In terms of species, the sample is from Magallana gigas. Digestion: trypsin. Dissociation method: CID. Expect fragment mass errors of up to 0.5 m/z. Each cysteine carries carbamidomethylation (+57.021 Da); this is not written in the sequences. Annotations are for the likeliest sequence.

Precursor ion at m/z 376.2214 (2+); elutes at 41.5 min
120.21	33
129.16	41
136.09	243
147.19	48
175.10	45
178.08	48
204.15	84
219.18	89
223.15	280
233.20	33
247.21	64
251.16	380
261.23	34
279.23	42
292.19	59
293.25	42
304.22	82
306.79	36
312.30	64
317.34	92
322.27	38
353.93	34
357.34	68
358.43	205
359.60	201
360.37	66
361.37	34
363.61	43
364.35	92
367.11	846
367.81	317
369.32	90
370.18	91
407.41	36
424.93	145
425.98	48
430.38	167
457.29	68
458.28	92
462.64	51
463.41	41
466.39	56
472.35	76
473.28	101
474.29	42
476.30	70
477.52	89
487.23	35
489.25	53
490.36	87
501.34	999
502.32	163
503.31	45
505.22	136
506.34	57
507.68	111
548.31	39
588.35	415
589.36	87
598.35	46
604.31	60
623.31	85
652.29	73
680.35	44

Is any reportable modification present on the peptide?
No, there is none to report.

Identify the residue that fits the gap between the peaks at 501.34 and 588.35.
The interval measures 87.01 and matches serine (S), residue mass 87.03.

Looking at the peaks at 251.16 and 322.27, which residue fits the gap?
For a gap of 71.11, the match is alanine (A), with residue mass 71.04.

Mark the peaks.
{"y1-H2O": 129.16, "y1": 147.19, "y2": 204.15, "a2": 223.15, "b2-H2O": 233.20, "b2": 251.16, "b3-H2O": 304.22, "y3": 317.34, "b3": 322.27, "parent-H2O^2": 367.11, "y4": 430.38, "y5": 501.34, "y5 13C": 502.32, "b5": 548.31, "y6": 588.35, "y6 13C": 589.36}

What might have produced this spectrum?
YSALLGK (confidence 90%)

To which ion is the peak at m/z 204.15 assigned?
Peak m/z 204.15 -> y2: the last 2 residues (GK), charge 1+.

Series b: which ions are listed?
b2, b3 and b5.

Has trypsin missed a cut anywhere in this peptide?
No missed cleavages.